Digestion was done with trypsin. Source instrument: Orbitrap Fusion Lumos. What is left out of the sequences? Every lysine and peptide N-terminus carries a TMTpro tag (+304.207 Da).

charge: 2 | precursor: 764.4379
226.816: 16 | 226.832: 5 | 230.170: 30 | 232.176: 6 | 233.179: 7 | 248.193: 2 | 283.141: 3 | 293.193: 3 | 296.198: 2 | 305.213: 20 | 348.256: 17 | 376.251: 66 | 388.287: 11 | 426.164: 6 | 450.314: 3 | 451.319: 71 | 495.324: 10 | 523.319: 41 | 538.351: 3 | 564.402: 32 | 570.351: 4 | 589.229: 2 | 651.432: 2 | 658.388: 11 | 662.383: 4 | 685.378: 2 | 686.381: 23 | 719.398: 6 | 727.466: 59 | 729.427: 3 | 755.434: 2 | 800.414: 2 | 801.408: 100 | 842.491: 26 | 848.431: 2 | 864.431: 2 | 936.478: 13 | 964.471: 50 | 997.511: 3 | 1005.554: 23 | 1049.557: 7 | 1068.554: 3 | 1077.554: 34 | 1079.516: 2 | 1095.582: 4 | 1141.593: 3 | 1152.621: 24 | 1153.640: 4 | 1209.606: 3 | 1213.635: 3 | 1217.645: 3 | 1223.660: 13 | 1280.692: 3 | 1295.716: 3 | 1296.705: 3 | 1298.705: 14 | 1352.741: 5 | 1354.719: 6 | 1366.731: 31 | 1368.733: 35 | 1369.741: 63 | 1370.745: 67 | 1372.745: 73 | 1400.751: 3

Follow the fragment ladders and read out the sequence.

The precursor ion (m/z 764.4379, charge 2+) has a neutral mass of 1526.861 Da.

y-ion series, C-terminus onward, starting at 19.018 (water plus a proton):
y1 451.319: +432.301 = K(+304.21)
y2 564.402: +113.083 = L/I
y3 727.466: +163.064 = Y
y4 842.491: +115.025 = D
y5 1005.554: +163.063 = Y
y6 1152.621: +147.067 = F
Subtract the last y ion from the whole peptide (MH+): 375.25 = A with the terminal +304.21

The b ions, taken from the N-terminus, build up from a proton (1.007):
b1 376.251: +375.244 = A with the terminal +304.21
b2 523.319: +147.068 = F
b3 686.381: +163.062 = Y
b4 801.408: +115.027 = D
b5 964.471: +163.063 = Y
b6 1077.554: +113.083 = L/I
Step from the final b ion to the whole peptide (MH+ - H2O): 432.30 = K(+304.21)

The match is the peptide AFYDYLK. Its calculated mass is 1526.863 Da. The ladders do not distinguish L from I.

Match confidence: 0.99
Peak annotations: 305.213 = cleaved tag, 348.256 = a1, 376.251 = b1, 426.164 = int. FYD, 451.319 = y1, 495.324 = a2, 523.319 = b2, 564.402 = y2, 589.229 = int. FYDY, 658.388 = a3, 686.381 = b3, 727.466 = y3, 755.434 = precursor-H2O++, 801.408 = b4, 842.491 = y4, 936.478 = a5, 964.471 = b5, 1005.554 = y5, 1049.557 = a6, 1077.554 = b6, 1152.621 = y6